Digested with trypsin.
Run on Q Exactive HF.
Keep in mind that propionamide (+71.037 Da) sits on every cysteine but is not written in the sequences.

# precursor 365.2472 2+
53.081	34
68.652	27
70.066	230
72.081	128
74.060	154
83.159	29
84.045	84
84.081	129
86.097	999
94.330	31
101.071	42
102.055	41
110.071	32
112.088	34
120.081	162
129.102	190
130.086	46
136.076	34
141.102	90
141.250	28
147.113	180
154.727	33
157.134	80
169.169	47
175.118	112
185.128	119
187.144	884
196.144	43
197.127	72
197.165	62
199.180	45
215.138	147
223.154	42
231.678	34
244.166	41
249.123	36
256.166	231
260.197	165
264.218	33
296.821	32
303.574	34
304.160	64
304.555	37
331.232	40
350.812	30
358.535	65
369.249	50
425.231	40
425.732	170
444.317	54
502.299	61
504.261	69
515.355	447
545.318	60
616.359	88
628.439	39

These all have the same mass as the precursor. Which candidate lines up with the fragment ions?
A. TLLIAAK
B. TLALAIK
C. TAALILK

B, that is, TLALAIK.

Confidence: secure, 99%
Peak identities:
147.113 → y1+ +K
260.197 → y2+ +I
331.232 → y3+ +A
444.317 → y4+ +L
515.355 → y5+ +A
628.439 → y6+ +L
215.138 → b2+ +TL
129.102 → y1-H2O+
130.086 → y1-NH3+
197.127 → b2-H2O+
74.060 → a1+
187.144 → a2+
157.134 → int(LA-CO)
185.128 → int(LA)
256.166 → int(ALA)
369.249 → int(LALA)
84.081 → Imm-K-NH3
86.097 → Imm-L/I